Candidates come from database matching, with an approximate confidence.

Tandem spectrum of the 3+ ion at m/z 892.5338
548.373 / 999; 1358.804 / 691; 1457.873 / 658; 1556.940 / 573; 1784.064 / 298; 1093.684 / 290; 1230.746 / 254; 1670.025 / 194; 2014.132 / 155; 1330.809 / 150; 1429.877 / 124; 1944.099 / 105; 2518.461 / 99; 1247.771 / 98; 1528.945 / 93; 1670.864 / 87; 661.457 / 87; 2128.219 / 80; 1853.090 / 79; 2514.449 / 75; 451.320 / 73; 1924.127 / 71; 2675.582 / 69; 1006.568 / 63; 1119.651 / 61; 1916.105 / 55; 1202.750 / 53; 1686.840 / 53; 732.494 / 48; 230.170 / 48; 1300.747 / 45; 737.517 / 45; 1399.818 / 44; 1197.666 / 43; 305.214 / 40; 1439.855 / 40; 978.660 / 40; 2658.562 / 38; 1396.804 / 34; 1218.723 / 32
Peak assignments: 305.214 whole tag, 451.320 y1+, 548.373 y2+, 661.457 y3+, 732.494 y4+, 737.517 b1+, 978.660 b3+, 1006.568 y6+, 1093.684 b4+, 1119.651 y7+, 1202.750 a5+, 1218.723 y8+, 1230.746 b5+, 1330.809 a6+, 1358.804 b6+, 1429.877 a7+, 1439.855 b7-H2O+, 1457.873 b7+, 1528.945 a8+, 1556.940 b8+, 1670.025 b9+, 1784.064 b10+, 1916.105 a11+, 1944.099 b11+, 2128.219 b13+, 2675.582 parent+
Plausible peptides:
1. (+304.21)-K(+304.21)IQDHQVVINC(+57.02)AIPK(+304.21) (99%)
Chemical formula: C101[13C]21H206N26[15N]6O31S
Monoisotopic mass: 2674.5774 Da
Mass error: +0.8 ppm
Measured neutral mass: 2674.580 Da
Order taken from the database: I2-Q3

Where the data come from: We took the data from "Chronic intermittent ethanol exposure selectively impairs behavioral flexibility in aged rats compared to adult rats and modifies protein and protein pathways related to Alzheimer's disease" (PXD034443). Taxon: Rattus norvegicus. The sample: material: hippocampus; time: aged (70 weeks old at start); tmt mix: ethanol gavage and water gavage rats; fraction: 13. Digestion protease: trypsin. The mass spectrometer used for acquisition was Q Exactive HF.